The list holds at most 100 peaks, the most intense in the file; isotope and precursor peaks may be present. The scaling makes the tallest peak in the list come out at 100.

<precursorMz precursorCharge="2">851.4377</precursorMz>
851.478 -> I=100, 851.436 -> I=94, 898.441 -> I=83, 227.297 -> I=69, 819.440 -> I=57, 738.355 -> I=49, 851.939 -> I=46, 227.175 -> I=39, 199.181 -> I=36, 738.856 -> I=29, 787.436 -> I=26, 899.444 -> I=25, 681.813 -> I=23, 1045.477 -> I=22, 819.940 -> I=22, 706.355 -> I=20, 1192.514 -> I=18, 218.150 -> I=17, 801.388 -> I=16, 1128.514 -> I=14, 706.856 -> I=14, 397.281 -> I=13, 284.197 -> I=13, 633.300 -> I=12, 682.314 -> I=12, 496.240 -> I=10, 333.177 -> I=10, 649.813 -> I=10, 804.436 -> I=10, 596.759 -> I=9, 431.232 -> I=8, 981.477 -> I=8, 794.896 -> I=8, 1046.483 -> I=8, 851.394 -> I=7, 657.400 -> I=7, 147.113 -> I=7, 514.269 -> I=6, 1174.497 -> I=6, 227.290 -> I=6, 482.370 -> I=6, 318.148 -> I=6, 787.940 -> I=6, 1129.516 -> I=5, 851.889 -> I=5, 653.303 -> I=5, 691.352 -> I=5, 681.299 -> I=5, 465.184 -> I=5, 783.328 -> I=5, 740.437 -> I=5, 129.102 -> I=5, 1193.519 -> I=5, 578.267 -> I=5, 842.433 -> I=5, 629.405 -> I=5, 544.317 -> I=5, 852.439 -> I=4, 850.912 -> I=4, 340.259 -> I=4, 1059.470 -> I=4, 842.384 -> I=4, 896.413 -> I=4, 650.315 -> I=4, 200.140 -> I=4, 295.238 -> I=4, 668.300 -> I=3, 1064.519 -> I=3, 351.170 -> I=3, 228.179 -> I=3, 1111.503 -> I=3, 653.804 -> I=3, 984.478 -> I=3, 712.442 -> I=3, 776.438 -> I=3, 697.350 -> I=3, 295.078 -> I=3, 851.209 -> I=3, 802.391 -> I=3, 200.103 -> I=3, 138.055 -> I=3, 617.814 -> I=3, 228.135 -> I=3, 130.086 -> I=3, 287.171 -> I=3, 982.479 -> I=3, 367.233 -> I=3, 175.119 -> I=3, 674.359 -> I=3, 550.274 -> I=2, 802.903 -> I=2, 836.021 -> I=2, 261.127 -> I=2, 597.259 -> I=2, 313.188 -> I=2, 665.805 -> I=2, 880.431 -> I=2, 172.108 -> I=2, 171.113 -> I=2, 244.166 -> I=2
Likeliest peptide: LILGLM[+15.9949]M[+15.9949]PPAHYDAK
Assignment confidence: high, 99%
Mods: oxidation on M6 and oxidation on M7
Elemental formula: C77H124N18O21S2
Calculated mass: 1700.8630 Da
Precursor error: -1.3 ppm
Share of listed intensity explained: 72%
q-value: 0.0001
Protein match: Annexin A6 (ANXA6, P08133)
Residues: 428-442
Species: Homo sapiens
Precursor neutral mass: 1700.861 Da
Stretches of unproven order: P9-A10
Peaks accounted for: 129.10 is y1-H2O; 130.09 is y1-NH3; 147.11 is y1; 171.11 is LG internal; 199.18 is a2; 200.14 is y2-H2O; 218.15 is y2; 227.18 is b2; 261.13 is LM[+15.9949] internal; 284.20 is ILG internal; 295.08 is M[+15.9949]M[+15.9949] internal; 318.15 is GLM[+15.9949] internal; 333.18 is y3; 340.26 is b3; 397.28 is b4; 431.23 is LGLM[+15.9949] internal; 465.18 is GLM[+15.9949]M[+15.9949] internal; 496.24 is y4; 596.76 is y10++; 597.26 is y10++ isotope; 629.41 is a6; 633.30 is y5; 649.81 is y12-CH4SO++; 650.32 is y12-CH4SO++ isotope; 653.30 is y11++; 653.80 is y11++ isotope; 657.40 is b6; 681.30 is PPAHYD internal; 681.81 is y12++; 682.31 is y12++ isotope; 706.36 is y13-CH4SO++; 706.86 is y13-CH4SO++ isotope; 738.36 is y13++; 738.86 is y13++ isotope; 740.44 is b7-CH4SO; 776.44 is a7; 794.90 is y14++; 801.39 is y7; 802.39 is y7 isotope; 804.44 is b7; 819.44 is p-CH4SO++; 819.94 is p-CH4SO++ isotope; 842.43 is p-H2O++; 851.44 is p++; 851.94 is p++ isotope; 852.44 is p++ 2nd isotope; 880.43 is y8-H2O; 898.44 is y8; 899.44 is y8 isotope; 981.48 is y9-CH4SO; 982.48 is y9-CH4SO isotope; 1045.48 is y9; 1046.48 is y9 isotope; 1128.51 is y10-CH4SO; 1129.52 is y10-CH4SO isotope; 1174.50 is y10-H2O; 1192.51 is y10; 1193.52 is y10 isotope
Looks chimeric with: QALNTDYLDSDYQR (2+, m/z 851.39): 175.12 is y1; 200.10 is b2; 313.19 is b3; 668.30 is y5; 783.33 is y6; 896.41 is y7; 1059.47 is y8

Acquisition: The sample was obtained from Homo sapiens. The peptides result from digestion with trypsin. The spectra come from Orbitrap Exploris 480, and fragmentation was by HCD.